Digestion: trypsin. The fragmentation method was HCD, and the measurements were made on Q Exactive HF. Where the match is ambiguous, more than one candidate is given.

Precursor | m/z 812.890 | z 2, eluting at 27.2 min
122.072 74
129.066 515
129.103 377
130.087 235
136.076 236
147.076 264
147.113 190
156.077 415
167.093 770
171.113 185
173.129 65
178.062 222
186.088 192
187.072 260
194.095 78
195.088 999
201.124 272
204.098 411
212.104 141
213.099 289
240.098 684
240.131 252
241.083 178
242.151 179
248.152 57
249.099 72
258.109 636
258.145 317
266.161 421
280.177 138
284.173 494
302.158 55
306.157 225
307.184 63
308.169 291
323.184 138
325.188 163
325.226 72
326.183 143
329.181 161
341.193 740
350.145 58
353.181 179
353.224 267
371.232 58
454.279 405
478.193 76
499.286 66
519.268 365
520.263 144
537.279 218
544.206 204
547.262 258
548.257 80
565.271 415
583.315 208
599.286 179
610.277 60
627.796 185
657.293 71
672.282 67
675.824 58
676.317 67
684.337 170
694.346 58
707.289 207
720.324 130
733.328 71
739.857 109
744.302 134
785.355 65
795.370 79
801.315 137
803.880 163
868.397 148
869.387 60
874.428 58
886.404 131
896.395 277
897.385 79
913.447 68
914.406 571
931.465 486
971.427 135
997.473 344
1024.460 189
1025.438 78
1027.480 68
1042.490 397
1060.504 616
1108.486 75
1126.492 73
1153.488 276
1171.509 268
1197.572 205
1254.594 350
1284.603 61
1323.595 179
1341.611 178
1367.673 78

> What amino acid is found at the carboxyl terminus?
Lysine (K).

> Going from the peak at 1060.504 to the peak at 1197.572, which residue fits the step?
The gap comes to 137.068. The residue that fits is histidine (H), residue mass 137.059.

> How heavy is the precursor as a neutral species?
With 1.00728 as the proton mass, (m/z − 1.00728) × 2 = 1623.765 Da.

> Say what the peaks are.
195.09 internal GH, 167.09 internal GH-CO, 341.19 y3+, 240.10 b2-H2O+, 258.11 b2+, 1060.50 y9+, 914.41 b8+, 284.17 y2+, 931.47 y8+, 266.16 y2-H2O+, 565.27 b5+, 454.28 y4+, 1042.49 y9-H2O+, 129.10 y1-H2O+, 1254.59 y11+, 896.40 b8-H2O+, 1153.49 b10-H2O+, 1171.51 b10+, 187.07 internal EG, 547.26 b5-H2O+, 136.08 imm(Y), 130.09 y1-NH3+, 537.28 a5+, 583.32 y5+, 1197.57 y10+, 147.11 y1+, 1024.46 b9-H2O+, 171.11 internal LG, 627.80 y11++, 242.15 internal QL, 599.29 y10++, 353.18 b3-H2O+, 1323.60 b12-H2O+, 1341.61 b12+, 241.08 b2-NH3+, 684.34 y12++, 803.88 precursor-H2O++, 323.18 y3-H2O+, 886.40 a8+, 739.86 y13-NH3++, 548.26 b5-NH3+, 897.39 b8-NH3+, 1025.44 b9-NH3+, 1367.67 y12+, 478.19 internal EGYQ, 733.33 b7-H2O+, 913.45 y8-H2O+, 676.32 b6-H2O+, 1284.60 b11+, 675.82 y12-NH3++, 874.43 y7+, 694.35 y6-NH3+

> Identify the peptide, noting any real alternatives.
EQLGHEGYQEIGHK
Estimated confidence: 0.99

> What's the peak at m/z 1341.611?
m/z 1341.611 is labelled b12+, which refers to the first 12 residues (EQLGHEGYQEIG), charge 1+.

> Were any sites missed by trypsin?
No missed cleavages.

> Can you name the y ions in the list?
y1, y2, y3, y4, y5, y7, y8, y9, y10, y11 and y12.